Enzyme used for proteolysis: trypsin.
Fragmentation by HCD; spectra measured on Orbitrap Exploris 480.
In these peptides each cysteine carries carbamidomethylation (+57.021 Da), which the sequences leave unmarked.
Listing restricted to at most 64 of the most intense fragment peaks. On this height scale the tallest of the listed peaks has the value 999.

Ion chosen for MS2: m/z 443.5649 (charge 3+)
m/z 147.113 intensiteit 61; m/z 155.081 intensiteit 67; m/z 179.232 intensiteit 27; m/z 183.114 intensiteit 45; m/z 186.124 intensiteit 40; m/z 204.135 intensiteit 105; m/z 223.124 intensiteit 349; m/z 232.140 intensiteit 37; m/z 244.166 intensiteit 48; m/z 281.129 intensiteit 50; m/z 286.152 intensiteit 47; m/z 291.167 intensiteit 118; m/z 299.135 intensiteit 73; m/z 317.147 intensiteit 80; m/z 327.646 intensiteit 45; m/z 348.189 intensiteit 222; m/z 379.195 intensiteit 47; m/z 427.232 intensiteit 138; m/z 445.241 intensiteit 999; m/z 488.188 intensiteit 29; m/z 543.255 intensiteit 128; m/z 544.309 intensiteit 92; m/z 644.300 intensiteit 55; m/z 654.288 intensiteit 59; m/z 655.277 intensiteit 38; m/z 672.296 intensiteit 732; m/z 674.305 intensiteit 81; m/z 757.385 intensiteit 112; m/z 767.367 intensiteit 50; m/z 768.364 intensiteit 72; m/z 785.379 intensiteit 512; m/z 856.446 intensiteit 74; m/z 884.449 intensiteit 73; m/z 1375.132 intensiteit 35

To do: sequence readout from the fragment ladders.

Precursor: m/z 443.5649; charge: 3+; neutral mass: 1327.673 Da.

y ions in order from the C-terminus, measured from water plus a proton (19.018):
y1 147.113: +128.095 = K
y2 204.135: +57.022 = G
y3 291.167: +87.032 = S
y4 348.189: +57.022 = G
y5 445.241: +97.052 = P
y6 544.309: +99.068 = V
From the last y ion to the whole peptide (MH+): 784.37 = a stretch that the mass alone does not identify

For the b series, read from the N-terminus and start from a proton (1.007):
b2 286.152: +285.145 = a gap that fits E + R, or V + W (order open)
b4 543.255: +257.103 = a gap that fits A + W, or C(+57.02) + P, or E + Q (order open)
b5 672.296: +129.041 = E
b6 785.379: +113.083 = L/I
b7 884.449: +99.070 = V

These singly charged ions give only part of the sequence: [285.145][257.103]ELVPGSGK. L is written for L/I.

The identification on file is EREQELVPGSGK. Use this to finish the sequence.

285.145 = ER (calculated 285.144)
257.103 = EQ (calculated 257.101)
Peptide mass: 1327.673 Da (calculated).

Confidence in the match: confident, 99%
Labelled peaks: 445.241 y5, 672.296 b5, 785.379 b6, 223.124 y5 2+, 348.189 y4, 427.232 y5-H2O, 543.255 b4, 291.167 y3, 757.385 a6, 204.135 y2, 544.309 y6, 299.135 internal PGSG, 884.449 b7, 155.081 internal PG, 147.113 y1, 654.288 b5-H2O, 644.300 a5, 767.367 b6-H2O, 286.152 b2, 327.646 b5-H2O 2+, 186.124 y2-H2O